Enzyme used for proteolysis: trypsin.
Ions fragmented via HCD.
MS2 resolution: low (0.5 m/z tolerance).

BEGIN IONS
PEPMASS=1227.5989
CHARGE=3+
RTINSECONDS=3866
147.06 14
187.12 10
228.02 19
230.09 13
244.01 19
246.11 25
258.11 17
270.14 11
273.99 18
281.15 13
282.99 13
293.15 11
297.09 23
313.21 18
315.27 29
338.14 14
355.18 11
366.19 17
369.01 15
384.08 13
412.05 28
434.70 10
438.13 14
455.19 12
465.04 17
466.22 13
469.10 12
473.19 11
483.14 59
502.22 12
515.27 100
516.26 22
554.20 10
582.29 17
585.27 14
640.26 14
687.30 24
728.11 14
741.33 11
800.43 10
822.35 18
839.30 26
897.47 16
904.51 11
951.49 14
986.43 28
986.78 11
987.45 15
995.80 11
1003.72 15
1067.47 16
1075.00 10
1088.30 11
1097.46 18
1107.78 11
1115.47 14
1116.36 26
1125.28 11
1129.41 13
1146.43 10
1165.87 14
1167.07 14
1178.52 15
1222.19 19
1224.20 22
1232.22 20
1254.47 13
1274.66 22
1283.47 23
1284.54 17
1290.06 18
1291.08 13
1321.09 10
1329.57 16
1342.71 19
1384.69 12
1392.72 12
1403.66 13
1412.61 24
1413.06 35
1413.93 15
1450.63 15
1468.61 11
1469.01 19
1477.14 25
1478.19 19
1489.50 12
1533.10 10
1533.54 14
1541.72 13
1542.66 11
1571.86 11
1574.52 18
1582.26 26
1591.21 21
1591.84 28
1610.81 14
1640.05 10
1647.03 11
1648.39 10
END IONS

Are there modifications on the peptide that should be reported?
No reportable modification.

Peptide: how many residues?
35 residues.

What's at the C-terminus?
K, that is, lysine.

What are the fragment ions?
147.06: y1, 187.12: b2, 244.01: b3, 246.11: y2, 258.11: y5++, 297.09: b4-H2O, 384.08: b5-H2O, 473.19: a6, 483.14: b6-H2O, 515.27: y5, 516.26: y5 isotope, 582.29: b7-H2O, 687.30: y7, 800.43: y8, 986.43: y10, 1115.47: y11, 1178.52: y22++ or b12-H2O, 1342.71: y13, 1413.06: y26++, 1477.14: y27++, 1541.72: y28++, 1591.21: y29++

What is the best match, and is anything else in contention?
* EGGASVVQEPELEGSRQELDVEKVEGELGDGPDVK 0.99

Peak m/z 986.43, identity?
The m/z 986.43 peak is y10, meaning the last 10 residues (GELGDGPDVK), charge 1+.